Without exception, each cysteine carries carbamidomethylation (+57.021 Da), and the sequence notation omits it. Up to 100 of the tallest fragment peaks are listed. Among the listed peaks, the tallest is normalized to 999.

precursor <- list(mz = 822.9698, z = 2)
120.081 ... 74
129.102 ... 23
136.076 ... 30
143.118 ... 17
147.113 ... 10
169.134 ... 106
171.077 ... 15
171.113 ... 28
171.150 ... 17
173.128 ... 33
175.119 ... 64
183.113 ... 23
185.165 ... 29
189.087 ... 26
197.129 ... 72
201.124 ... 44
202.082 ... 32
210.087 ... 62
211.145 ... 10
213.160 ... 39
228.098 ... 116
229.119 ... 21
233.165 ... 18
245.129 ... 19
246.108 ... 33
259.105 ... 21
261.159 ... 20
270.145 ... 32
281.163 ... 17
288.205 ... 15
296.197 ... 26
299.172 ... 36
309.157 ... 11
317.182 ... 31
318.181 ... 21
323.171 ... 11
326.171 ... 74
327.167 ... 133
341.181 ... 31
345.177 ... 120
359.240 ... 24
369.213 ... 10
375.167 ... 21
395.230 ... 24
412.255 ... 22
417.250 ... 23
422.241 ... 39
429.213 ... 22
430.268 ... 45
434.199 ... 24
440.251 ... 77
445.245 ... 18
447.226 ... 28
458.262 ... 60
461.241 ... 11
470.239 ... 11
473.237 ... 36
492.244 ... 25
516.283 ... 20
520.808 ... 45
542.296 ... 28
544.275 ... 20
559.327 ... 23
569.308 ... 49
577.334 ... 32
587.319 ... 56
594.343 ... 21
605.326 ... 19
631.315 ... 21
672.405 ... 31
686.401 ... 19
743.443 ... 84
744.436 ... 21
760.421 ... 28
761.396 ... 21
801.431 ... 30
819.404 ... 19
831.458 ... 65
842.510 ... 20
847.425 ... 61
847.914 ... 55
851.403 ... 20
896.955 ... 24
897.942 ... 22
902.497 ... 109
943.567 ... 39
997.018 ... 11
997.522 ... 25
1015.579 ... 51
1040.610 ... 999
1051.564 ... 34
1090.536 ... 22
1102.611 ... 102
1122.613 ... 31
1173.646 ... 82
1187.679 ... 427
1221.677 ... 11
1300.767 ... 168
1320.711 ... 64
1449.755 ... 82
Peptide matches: {"GSTVLFPTVAALEALR": 0.98}
PTMs: none; Precursor mass error: +0.2 ppm; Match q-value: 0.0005; Protein: Cystathionine beta-lyase (metC, A0ABX6EDY7); Protein positions: 39-54; Observed mass: 1643.925 Da; Residues whose order the peaks leave open: G1-T3, A11-E13
Assignments: 175.119 y1; 288.205 y2; 359.240 y3; 672.405 y6; 743.443 y7; 842.510 y8; 943.567 y9; 1040.610 y10; 520.808 y10 2+; 1187.679 y11; 594.343 y11 2+; 1300.767 y12; 246.108 b3; 345.177 b4; 458.262 b5; 605.326 b6; 902.497 b9; 228.098 b3-H2O; 327.167 b4-H2O; 440.251 b5-H2O; 587.319 b6-H2O; 317.182 a4; 430.268 a5; 577.334 a6; 143.118 int. VA-CO; 171.077 int. ST-H2O; 171.113 int. VA; 173.128 int. TV-CO; 183.113 int. TV-H2O; 185.165 int. VL-CO; 189.087 int. ST; 201.124 int. TV; 213.160 int. VL; 233.165 int. LF-CO; 245.129 int. FP; 261.159 int. LF; 369.213 int. PTVA; 445.245 int. FPTV; 120.081 imm. F

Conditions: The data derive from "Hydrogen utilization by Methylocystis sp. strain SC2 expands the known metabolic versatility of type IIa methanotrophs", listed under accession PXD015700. The origin of the sample is Methylocystis hydrogenophila. Sample details: strain: SC2; material: cells. Enzyme used for proteolysis: trypsin. Run on Q Exactive.